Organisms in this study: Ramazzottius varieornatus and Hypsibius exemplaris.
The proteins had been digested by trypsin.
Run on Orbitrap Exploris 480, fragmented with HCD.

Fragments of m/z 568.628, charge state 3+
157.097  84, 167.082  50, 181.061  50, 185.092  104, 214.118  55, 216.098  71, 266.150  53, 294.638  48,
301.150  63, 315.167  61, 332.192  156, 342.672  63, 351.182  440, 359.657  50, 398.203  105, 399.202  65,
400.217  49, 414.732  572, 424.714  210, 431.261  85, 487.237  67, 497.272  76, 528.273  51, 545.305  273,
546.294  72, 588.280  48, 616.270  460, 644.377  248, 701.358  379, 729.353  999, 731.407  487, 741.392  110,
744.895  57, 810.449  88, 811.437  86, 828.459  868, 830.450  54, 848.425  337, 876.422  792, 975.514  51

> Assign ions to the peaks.
157.097 is internal PS-28, 167.082 is internal PS-18, 185.092 is internal PS, 214.118 is internal VN, 216.098 is b2, 301.150 is internal SVN, 315.167 is y3-17, 332.192 is y3, 398.203 is internal PSVN, 399.202 is internal NVNA, 400.217 is internal SVNV, 414.732 is y8^2, 431.261 is y4, 487.237 is b8^2, 497.272 is internal PSVNV, 528.273 is y5-17, 545.305 is y5, 616.270 is b5, 644.377 is y6, 701.358 is a6, 729.353 is b6, 731.407 is y7, 744.895 is y13^2, 810.449 is y8-18, 811.437 is y8-17, 828.459 is y8, 848.425 is a7, 876.422 is b7

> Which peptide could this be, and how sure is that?
SQDREIFPSVNVNAK
Conf.: 0.99
Other possibilities: none

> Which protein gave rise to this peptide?
Vitellogenin domain-containing protein (RvY_01091-1, A0A1D1UL60, Ramazzottius varieornatus), residues 2216 to 2230.